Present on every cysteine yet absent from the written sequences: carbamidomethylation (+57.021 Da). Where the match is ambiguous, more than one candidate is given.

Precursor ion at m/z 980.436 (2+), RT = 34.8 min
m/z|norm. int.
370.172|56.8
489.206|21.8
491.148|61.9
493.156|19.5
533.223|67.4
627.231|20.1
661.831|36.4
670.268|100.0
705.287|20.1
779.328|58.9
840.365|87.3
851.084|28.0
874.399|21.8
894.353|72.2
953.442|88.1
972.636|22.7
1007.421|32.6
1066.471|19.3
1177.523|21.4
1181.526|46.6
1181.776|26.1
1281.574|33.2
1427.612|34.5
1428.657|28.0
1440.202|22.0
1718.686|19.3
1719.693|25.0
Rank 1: AACSLALTDYDCRCQR [tentative, 45%]; alternatively none of these [tentative, 55%]
Precursor neutral mass: 1958.857 Da
Matched peaks:
894.353,y6
779.328,y5
1181.526,b11
1066.471,b10

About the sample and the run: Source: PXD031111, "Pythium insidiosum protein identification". The sample was obtained from Pythium sp. PV So7. The sample: strain: Pi-S; material: cell-free culture filtrate; medium: Sabouraud dextrose broth; time: 7 days; treatment: 25 °C (ambient temperature). The sample was digested using trypsin. Instrument used: Bruker Daltonics micrOTOF series.